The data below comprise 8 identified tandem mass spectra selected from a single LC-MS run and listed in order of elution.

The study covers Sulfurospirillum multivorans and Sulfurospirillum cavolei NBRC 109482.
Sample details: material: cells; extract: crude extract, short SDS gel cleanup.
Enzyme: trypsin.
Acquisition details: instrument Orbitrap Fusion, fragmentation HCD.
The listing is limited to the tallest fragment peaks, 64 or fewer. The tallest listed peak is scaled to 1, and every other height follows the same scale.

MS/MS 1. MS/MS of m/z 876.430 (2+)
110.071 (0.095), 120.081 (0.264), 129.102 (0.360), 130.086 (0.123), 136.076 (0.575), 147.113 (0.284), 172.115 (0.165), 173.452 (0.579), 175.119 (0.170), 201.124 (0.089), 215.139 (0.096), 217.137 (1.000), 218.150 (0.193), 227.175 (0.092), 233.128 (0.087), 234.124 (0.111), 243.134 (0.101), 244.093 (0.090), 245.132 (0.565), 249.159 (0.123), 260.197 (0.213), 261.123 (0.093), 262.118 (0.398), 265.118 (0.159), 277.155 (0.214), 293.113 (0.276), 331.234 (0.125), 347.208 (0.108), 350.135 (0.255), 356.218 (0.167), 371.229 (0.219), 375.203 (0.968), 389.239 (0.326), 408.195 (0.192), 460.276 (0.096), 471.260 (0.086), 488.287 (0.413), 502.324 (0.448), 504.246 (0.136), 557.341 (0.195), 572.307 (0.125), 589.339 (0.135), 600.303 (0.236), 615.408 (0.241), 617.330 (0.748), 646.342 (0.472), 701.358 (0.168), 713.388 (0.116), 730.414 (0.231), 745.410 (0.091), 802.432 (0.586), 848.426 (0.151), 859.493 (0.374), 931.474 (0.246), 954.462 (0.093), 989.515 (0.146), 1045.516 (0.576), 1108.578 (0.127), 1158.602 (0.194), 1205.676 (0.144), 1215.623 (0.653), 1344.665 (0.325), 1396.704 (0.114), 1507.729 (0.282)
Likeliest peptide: MIYEGLNEGVGEELAK
P(correct): 99%
PTMs: none
Protein: Putative manganese efflux pump MntP (mntP, A0AA86DXG4)
Ions assigned: 129.102 is y1-H2O; 130.086 is y1-NH3; 136.076 is Y immonium; 147.113 is y1; 201.124 is y2-NH3; 217.137 is a2; 218.150 is y2; 245.132 is b2; 331.234 is y3; 350.135 is int(YEG); 408.195 is b3; 460.276 is y4; 646.342 is y6; 745.410 is y7; 802.432 is y8; 931.474 is y9; 1045.516 is y10; 1158.602 is y11; 1215.623 is y12; 1344.665 is y13; 1507.729 is y14

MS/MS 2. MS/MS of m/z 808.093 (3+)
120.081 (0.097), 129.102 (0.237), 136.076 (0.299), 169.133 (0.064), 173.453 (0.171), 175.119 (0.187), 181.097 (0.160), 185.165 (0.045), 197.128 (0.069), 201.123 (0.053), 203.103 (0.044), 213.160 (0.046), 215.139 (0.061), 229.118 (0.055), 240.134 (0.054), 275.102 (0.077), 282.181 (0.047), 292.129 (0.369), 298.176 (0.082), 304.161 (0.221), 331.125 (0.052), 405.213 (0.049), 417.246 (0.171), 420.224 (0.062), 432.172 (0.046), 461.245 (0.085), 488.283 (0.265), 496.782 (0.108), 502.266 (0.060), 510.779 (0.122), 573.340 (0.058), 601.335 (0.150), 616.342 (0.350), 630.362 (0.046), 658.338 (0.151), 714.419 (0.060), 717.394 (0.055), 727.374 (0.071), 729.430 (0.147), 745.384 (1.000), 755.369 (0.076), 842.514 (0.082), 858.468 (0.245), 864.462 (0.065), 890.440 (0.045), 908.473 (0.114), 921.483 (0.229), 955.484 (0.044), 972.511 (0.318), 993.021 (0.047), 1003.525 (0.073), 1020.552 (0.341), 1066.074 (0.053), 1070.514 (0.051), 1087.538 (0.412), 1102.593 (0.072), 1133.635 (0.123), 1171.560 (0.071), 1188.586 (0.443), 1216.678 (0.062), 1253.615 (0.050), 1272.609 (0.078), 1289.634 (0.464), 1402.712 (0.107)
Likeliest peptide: YQKPVTFGVLTTDNIEQAIER
P(correct): 99%
PTMs: none
Protein: 6,7-dimethyl-8-ribityllumazine synthase (ribH2, A0AA86AND2)
Ions assigned: 120.081 is F immonium; 136.076 is Y immonium; 169.133 is int(PV-CO); 175.119 is y1; 185.165 is int(VL-CO); 197.128 is int(PV); 201.123 is int(VT); 203.103 is int(TT); 213.160 is int(VL); 215.139 is int(LT); 275.102 is b2-NH3; 292.129 is b2; 298.176 is int(PVT); 304.161 is y2; 331.125 is int(TDN); 405.213 is int(VTFG); 417.246 is y3; 420.224 is b3; 432.172 is int(TTDN); 461.245 is b8^2; 488.283 is y4; 502.266 is b9-NH3^2; 510.779 is b9^2; 601.335 is int(PVTFGV); 616.342 is b5; 717.394 is b6; 727.374 is y6-H2O; 745.384 is y6; 858.468 is y7; 864.462 is b7; 921.483 is b8; 955.484 is y8-NH3; 972.511 is y8; 993.021 is y18-H2O^2; 1003.525 is b18^2; 1020.552 is b9; 1066.074 is y19^2; 1070.514 is y9-NH3; 1087.538 is y9; 1133.635 is b10; 1171.560 is y10-NH3; 1188.586 is y10; 1216.678 is b11-H2O; 1272.609 is y11-NH3; 1289.634 is y11; 1402.712 is y12

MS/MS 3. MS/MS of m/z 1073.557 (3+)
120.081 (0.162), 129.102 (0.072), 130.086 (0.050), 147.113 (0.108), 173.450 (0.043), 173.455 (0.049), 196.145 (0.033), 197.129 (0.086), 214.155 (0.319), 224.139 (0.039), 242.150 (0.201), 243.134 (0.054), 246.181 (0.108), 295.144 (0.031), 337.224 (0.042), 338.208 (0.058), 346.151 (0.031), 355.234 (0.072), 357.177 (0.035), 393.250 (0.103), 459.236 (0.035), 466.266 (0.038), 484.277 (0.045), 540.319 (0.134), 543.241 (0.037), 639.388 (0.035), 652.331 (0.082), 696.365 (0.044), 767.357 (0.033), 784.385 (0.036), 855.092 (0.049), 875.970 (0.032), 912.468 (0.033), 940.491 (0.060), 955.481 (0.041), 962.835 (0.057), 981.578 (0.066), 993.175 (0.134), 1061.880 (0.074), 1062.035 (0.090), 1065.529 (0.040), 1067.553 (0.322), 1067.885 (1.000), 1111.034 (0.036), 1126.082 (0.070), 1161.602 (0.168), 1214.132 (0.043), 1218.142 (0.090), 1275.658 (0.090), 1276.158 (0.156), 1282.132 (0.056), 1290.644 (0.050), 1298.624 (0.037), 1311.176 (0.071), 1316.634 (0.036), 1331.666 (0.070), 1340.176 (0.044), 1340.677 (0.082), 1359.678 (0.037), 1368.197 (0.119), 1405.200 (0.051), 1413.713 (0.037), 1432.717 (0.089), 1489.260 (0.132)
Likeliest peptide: QILENADIAKNEERPLC[Carbamidomethyl]QDTGLAVFFVK
P(correct): 99%
PTMs: carbamidomethylation on C17
Protein: Fumarate hydratase class I / tartrate dehydratase, alpha subunit (SMUL_1680, A0AA86ANP5)
Ions assigned: 120.081 is F immonium; 129.102 is y1-H2O; 130.086 is y1-NH3; 147.113 is y1; 197.129 is y3^2; 214.155 is a2; 224.139 is b2-H2O; 242.150 is b2; 243.134 is int(LE); 246.181 is y2; 295.144 is int(FF); 337.224 is b3-H2O; 338.208 is b3-NH3; 355.234 is b3; 357.177 is int(LEN); 393.250 is y3; 466.266 is b4-H2O; 484.277 is b4; 540.319 is y4; 639.388 is y5; 652.331 is b6-NH3; 767.357 is b7-NH3; 784.385 is b7; 875.970 is y15^2; 940.491 is y16^2; 955.481 is y25^3; 981.578 is y9; 993.175 is y26^3; 1062.035 is b18^2; 1067.553 is precursor-H2O^3; 1067.885 is precursor-NH3^3; 1111.034 is b19-NH3^2; 1126.082 is y19^2; 1161.602 is y20^2; 1218.142 is y21^2; 1275.658 is y22^2; 1276.158 is y22^2+i; 1282.132 is b23-NH3^2; 1290.644 is b23^2; 1311.176 is y23^2; 1331.666 is b24-NH3^2; 1340.176 is b24^2; 1340.677 is b24^2+i; 1359.678 is y24-NH3^2; 1368.197 is y24^2; 1405.200 is b25-NH3^2; 1413.713 is b25^2; 1432.717 is y25^2; 1489.260 is y26^2

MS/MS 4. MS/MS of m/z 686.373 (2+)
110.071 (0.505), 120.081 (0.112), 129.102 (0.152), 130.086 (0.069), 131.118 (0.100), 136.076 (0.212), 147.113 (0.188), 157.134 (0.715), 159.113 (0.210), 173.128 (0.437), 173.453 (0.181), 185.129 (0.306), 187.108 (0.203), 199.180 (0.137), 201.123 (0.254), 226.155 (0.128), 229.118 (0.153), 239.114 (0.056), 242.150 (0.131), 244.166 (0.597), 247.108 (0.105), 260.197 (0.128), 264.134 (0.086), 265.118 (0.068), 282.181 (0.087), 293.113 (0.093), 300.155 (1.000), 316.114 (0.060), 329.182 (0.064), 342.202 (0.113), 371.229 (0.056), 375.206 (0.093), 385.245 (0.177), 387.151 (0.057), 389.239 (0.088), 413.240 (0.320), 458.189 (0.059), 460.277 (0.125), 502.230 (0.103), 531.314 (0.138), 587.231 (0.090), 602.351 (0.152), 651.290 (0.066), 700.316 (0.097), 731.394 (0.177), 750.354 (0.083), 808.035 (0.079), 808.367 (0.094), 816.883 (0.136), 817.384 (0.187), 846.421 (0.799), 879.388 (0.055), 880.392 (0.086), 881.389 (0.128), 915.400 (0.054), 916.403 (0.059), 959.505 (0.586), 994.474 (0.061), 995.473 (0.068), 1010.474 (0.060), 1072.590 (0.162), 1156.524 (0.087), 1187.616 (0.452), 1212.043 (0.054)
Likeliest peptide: AIDLIDEAAAELK
P(correct): 99%
PTMs: none
Ions assigned: 129.102 is y1-H2O; 130.086 is y1-NH3; 147.113 is y1; 157.134 is a2; 185.129 is b2; 201.123 is int(ID-CO); 229.118 is int(ID); 260.197 is y2; 300.155 is b3; 316.114 is int(DEA); 342.202 is int(IDL); 371.229 is y3-H2O; 385.245 is a4; 387.151 is int(DEAA); 389.239 is y3; 413.240 is b4; 460.277 is y4; 531.314 is y5; 602.351 is y6; 731.394 is y7; 846.421 is y8; 959.505 is y9; 1072.590 is y10; 1187.616 is y11

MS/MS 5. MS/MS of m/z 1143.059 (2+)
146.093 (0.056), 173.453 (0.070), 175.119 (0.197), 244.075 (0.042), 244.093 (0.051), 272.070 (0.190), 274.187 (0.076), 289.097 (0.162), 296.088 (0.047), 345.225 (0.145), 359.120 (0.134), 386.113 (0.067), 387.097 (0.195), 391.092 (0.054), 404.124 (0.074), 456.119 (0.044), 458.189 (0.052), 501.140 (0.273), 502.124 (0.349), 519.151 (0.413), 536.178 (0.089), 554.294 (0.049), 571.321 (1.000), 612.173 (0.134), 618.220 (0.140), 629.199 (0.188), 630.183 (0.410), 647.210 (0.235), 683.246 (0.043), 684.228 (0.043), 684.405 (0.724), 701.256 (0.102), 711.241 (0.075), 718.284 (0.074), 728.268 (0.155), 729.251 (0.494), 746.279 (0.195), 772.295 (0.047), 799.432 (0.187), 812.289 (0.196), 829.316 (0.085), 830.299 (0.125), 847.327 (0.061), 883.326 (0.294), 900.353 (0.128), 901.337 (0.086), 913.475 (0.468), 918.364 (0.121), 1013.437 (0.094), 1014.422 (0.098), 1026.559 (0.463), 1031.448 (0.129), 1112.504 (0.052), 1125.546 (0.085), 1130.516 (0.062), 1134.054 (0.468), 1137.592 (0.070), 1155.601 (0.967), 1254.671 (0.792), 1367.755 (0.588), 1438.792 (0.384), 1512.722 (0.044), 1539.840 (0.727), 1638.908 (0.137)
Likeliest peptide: QC[Carbamidomethyl]DDQVTALVELNDLPEAVR
P(correct): 99%
PTMs: carbamidomethylation on C2
Protein: Hydrogenase-4 component G, large subunit (hyfG, A0AA86ANG5)
Ions assigned: 175.119 is y1; 244.093 is int(DQ); 272.070 is b2-NH3; 274.187 is y2; 289.097 is b2; 345.225 is y3; 359.120 is int(DDQ); 386.113 is b3-H2O; 387.097 is b3-NH3; 391.092 is int(C[Carbamidomethyl]DD); 404.124 is b3; 458.189 is int(DDQV); 501.140 is b4-H2O; 502.124 is b4-NH3; 519.151 is b4; 554.294 is y5-NH3; 571.321 is y5; 629.199 is b5-H2O; 630.183 is b5-NH3; 647.210 is b5; 684.405 is y6; 718.284 is a6; 728.268 is b6-H2O; 729.251 is b6-NH3; 746.279 is b6; 799.432 is y7; 829.316 is b7-H2O; 830.299 is b7-NH3; 847.327 is b7; 900.353 is b8-H2O; 901.337 is b8-NH3; 913.475 is y8; 918.364 is b8; 1013.437 is b9-H2O; 1014.422 is b9-NH3; 1026.559 is y9; 1031.448 is b9; 1112.504 is b10-H2O; 1130.516 is b10; 1134.054 is precursor-H2O^2; 1137.592 is y10-H2O; 1155.601 is y10; 1254.671 is y11; 1367.755 is y12; 1438.792 is y13; 1539.840 is y14; 1638.908 is y15

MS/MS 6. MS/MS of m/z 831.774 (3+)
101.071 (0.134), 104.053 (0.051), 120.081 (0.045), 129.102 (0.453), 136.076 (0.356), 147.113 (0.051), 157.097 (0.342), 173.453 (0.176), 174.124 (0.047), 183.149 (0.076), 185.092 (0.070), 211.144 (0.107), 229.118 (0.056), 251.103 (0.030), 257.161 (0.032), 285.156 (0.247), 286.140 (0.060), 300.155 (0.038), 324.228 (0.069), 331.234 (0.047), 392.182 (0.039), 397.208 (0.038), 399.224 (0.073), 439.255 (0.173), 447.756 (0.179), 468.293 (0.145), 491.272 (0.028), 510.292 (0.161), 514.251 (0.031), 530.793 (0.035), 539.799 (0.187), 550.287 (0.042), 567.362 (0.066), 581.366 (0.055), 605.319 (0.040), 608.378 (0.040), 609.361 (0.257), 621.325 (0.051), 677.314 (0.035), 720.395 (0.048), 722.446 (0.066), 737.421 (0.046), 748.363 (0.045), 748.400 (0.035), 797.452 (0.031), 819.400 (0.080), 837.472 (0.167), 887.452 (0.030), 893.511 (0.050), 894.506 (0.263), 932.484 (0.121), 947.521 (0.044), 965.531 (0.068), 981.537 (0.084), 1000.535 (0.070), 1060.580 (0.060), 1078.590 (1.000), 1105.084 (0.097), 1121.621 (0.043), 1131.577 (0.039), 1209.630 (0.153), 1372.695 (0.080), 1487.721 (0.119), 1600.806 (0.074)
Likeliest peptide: GVQPLLDAVIDYMPSPTEVHAIK
P(correct): 99%
PTMs: none
Protein: Elongation factor G (fusA, A0AA86AJA1)
Ions assigned: 101.071 is Q immonium; 104.053 is M immonium; 129.102 is a2; 136.076 is Y immonium; 147.113 is y1; 157.097 is b2; 183.149 is int(PL-CO); 185.092 is int(PS); 211.144 is int(PL); 229.118 is int(LD); 257.161 is a3; 285.156 is b3; 286.140 is int(DAV); 300.155 is int(LDA); 324.228 is int(PLL); 331.234 is y3; 392.182 is int(IDY); 399.224 is int(LDAV); 439.255 is int(PLLD); 447.756 is y8^2; 468.293 is y4; 491.272 is y9^2; 510.292 is int(PLLDA); 530.793 is y10-H2O^2; 539.799 is y10^2; 567.362 is y5; 605.319 is y11^2; 608.378 is b6; 609.361 is int(PLLDAV); 797.452 is y7; 893.511 is b9; 894.506 is y8; 981.537 is y9; 1060.580 is y10-H2O; 1078.590 is y10; 1105.084 is y20^2; 1121.621 is b11; 1209.630 is y11; 1372.695 is y12; 1487.721 is y13; 1600.806 is y14

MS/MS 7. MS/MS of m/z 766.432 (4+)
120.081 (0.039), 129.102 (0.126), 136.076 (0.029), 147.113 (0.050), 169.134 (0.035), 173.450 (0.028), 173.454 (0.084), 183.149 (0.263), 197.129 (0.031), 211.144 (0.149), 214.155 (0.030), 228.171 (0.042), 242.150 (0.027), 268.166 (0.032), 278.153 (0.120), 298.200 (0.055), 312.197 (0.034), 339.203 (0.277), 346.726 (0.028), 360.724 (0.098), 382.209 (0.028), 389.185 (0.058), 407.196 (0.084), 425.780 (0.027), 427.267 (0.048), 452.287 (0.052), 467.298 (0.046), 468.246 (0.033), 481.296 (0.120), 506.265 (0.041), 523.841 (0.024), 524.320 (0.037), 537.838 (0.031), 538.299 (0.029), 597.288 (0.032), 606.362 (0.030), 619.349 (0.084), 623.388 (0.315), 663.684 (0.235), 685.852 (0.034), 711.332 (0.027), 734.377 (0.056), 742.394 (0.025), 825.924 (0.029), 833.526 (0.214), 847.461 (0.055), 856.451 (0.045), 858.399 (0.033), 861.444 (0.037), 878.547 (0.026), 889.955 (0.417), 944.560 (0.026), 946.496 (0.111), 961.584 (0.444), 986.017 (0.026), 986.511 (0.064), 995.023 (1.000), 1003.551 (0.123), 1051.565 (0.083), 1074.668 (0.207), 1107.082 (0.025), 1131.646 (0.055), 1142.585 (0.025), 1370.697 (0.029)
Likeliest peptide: LKANPVPIQIPIGAEENFKGVIDLVEMK
P(correct): 99%
PTMs: none
Protein: Elongation factor G (fusA, A0AA86AJA1)
Ions assigned: 120.081 is F immonium; 129.102 is y1-H2O; 147.113 is y1; 169.134 is int(PV-CO); 183.149 is int(PI-CO); 197.129 is int(PV); 211.144 is int(PI); 214.155 is int(IQ-CO); 242.150 is int(IQ); 268.166 is int(PIG); 278.153 is y2; 312.197 is b6^2; 339.203 is int(PIQ); 360.724 is b7^2; 382.209 is int(ANPV); 389.185 is y3-H2O; 407.196 is y3; 427.267 is b4; 452.287 is int(PIQI); 468.246 is int(PIGAE); 481.296 is b9^2; 506.265 is y4; 524.320 is b5; 537.838 is b10^2; 597.288 is int(PIGAEE); 606.362 is b6-NH3; 619.349 is y5; 623.388 is b6; 663.684 is y18^3; 734.377 is y6; 825.924 is y14^2; 833.526 is b8; 847.461 is y7; 861.444 is y15^2; 889.955 is y16^2; 944.560 is b9-NH3; 946.496 is y17^2; 961.584 is b9; 986.017 is y18-H2O^2; 995.023 is y18^2; 1003.551 is y9; 1051.565 is y19^2; 1074.668 is b10; 1107.082 is y20-NH3^2; 1131.646 is y10

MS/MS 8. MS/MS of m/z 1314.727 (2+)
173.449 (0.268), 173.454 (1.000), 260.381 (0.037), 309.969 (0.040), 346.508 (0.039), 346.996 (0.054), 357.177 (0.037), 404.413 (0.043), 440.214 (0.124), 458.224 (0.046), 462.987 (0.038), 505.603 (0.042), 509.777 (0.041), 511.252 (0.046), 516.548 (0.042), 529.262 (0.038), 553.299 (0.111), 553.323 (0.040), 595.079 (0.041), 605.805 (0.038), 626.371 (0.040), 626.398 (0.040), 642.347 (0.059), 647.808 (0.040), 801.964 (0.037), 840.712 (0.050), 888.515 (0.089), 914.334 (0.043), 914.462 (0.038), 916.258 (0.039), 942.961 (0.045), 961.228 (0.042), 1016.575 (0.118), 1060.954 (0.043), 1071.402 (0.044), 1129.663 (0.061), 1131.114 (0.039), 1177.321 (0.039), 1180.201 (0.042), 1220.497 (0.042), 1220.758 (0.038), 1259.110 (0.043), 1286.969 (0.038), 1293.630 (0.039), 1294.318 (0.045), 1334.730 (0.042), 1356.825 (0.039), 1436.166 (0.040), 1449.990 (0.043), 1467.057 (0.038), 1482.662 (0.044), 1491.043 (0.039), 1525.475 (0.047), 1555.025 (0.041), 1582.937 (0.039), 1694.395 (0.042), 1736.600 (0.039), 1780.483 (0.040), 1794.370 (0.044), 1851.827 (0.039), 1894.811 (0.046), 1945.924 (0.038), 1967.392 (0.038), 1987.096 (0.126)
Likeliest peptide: DIGATIAPFNSWLLIQGLETLSLR
P(correct): 90%
PTMs: none
Protein: O-succinylhomoserine sulfhydrylase (SMUL_1910, A0AA86DZT0)
Ions assigned: 357.177 is b4; 440.214 is b5-H2O; 458.224 is b5; 553.299 is b6-H2O; 642.347 is b7; 888.515 is y8; 1016.575 is y9; 1129.663 is y10; 1987.096 is y17